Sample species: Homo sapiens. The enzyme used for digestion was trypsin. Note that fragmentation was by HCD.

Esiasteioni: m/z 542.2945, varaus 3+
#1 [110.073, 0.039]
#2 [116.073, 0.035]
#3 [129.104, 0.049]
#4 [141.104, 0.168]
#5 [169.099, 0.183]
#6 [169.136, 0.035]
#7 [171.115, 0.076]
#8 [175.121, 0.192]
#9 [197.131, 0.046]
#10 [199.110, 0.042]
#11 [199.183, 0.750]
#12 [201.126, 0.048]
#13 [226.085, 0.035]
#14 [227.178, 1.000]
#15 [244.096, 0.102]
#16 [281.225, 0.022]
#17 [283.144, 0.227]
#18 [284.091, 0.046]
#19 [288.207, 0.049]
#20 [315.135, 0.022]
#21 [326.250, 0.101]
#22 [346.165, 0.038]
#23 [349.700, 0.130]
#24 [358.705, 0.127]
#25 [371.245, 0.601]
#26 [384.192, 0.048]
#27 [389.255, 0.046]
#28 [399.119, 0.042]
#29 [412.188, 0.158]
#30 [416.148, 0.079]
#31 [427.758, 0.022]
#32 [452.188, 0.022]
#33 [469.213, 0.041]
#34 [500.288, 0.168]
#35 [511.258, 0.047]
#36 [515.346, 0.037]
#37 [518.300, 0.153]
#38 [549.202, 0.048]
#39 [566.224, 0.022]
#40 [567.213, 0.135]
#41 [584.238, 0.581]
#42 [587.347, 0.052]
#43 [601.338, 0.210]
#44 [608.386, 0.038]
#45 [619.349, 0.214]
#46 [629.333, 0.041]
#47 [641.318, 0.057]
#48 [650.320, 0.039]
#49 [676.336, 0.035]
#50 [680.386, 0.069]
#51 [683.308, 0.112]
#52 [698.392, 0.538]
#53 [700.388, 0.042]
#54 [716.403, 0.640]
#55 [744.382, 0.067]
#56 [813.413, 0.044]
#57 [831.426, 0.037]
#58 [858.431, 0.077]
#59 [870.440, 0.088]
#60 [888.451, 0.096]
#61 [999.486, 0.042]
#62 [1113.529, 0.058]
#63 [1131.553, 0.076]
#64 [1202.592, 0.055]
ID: LLVPANEGDPTETLR
Confidence in the match: very strong
Next best: none in contention
Molecular formula: C70H117N19O25; Precursor mass error: +9.1 ppm; Source protein: Tumor necrosis factor receptor superfamily member 10B (TNFRSF10B, O14763); Location: 325-339; Measured neutral mass: 1623.862 Da
Peak identities:
#1 [110.073, 0.039] "?"
#2 [116.073, 0.035] "?"
#3 [129.104, 0.049] "?"
#4 [141.104, 0.168] "internal PA-CO"
#5 [169.099, 0.183] "internal PA"
#6 [169.136, 0.035] "internal VP-CO"
#7 [171.115, 0.076] "internal PT-CO"
#8 [175.121, 0.192] "y_1"
#9 [197.131, 0.046] "internal VP"
#10 [199.110, 0.042] "internal PT"
#11 [199.183, 0.750] "a_2"
#12 [201.126, 0.048] "?"
#13 [226.085, 0.035] "internal NE-H2O"
#14 [227.178, 1.000] "b_2"
#15 [244.096, 0.102] "internal NE"
#16 [281.225, 0.022] "?"
#17 [283.144, 0.227] "internal PAN"
#18 [284.091, 0.046] "?"
#19 [288.207, 0.049] "y_2"
#20 [315.135, 0.022] "internal ANE"
#21 [326.250, 0.101] "b_3"
#22 [346.165, 0.038] "?"
#23 [349.700, 0.130] "y_6-H2O++"
#24 [358.705, 0.127] "y_6++"
#25 [371.245, 0.601] "y_3-H2O"
#26 [384.192, 0.048] "?"
#27 [389.255, 0.046] "y_3"
#28 [399.119, 0.042] "?"
#29 [412.188, 0.158] "internal PANE"
#30 [416.148, 0.079] "internal NEGD"
#31 [427.758, 0.022] "?"
#32 [452.188, 0.022] "?"
#33 [469.213, 0.041] "internal PANEG"
#34 [500.288, 0.168] "y_4-H2O"
#35 [511.258, 0.047] "?"
#36 [515.346, 0.037] "?"
#37 [518.300, 0.153] "y_4"
#38 [549.202, 0.048] "?"
#39 [566.224, 0.022] "?"
#40 [567.213, 0.135] "?"
#41 [584.238, 0.581] "internal PANEGD"
#42 [587.347, 0.052] "?"
#43 [601.338, 0.210] "y_5-H2O"
#44 [608.386, 0.038] "b_6"
#45 [619.349, 0.214] "y_5"
#46 [629.333, 0.041] "?"
#47 [641.318, 0.057] "y_12-H2O++"
#48 [650.320, 0.039] "y_12++"
#49 [676.336, 0.035] "?"
#50 [680.386, 0.069] "?"
#51 [683.308, 0.112] "?"
#52 [698.392, 0.538] "y_6-H2O"
#53 [700.388, 0.042] "?"
#54 [716.403, 0.640] "y_6"
#55 [744.382, 0.067] "?"
#56 [813.413, 0.044] "y_7-H2O"
#57 [831.426, 0.037] "y_7"
#58 [858.431, 0.077] "?"
#59 [870.440, 0.088] "y_8-H2O"
#60 [888.451, 0.096] "y_8"
#61 [999.486, 0.042] "y_9-H2O"
#62 [1113.529, 0.058] "y_10-H2O"
#63 [1131.553, 0.076] "?"
#64 [1202.592, 0.055] "?"